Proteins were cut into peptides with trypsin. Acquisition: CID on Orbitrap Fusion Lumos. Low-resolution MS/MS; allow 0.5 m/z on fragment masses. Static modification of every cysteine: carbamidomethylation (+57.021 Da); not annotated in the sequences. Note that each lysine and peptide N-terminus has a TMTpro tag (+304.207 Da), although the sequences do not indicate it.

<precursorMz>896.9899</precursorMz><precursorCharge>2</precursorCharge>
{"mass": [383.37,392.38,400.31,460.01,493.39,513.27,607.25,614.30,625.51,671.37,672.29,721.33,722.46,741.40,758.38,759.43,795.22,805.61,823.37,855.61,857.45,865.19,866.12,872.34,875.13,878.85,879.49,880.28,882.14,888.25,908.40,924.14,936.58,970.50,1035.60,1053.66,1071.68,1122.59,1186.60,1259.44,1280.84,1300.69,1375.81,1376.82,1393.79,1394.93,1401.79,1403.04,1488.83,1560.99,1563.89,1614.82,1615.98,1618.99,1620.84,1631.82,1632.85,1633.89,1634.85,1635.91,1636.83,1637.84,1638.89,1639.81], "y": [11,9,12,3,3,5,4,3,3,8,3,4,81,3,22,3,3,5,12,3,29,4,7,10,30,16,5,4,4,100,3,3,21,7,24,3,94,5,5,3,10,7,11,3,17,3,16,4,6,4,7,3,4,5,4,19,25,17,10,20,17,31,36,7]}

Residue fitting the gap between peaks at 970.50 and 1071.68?
Here the gap is 101.18, a match for threonine (T) with its residue mass of 101.05.

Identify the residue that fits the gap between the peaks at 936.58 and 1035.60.
The gap comes to 99.02. The residue that fits is valine (V), residue mass 99.07.

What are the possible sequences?
STNDTIVSGTLPQR - confident, 99%

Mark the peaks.
b1 (392.38), y3 (400.31), b2 (493.39), y4 (513.27), b3 (607.25), y5 (614.30), y6 (671.37), y6 M+1 (672.29), b4 (722.46), y7-NH3 (741.40), y7 (758.38), y7 M+1 (759.43), b5 (823.37), y8 (857.45), precursor-H2O^2 (888.25), b6 (936.58), y9 (970.50), b7 (1035.60), y10-H2O (1053.66), y10 (1071.68), b8 (1122.59), y11 (1186.60), b10 (1280.84), y12 (1300.69), b11-H2O (1375.81), b11 (1393.79), b11 M+1 (1394.93), y13 (1401.79), b13 (1618.99)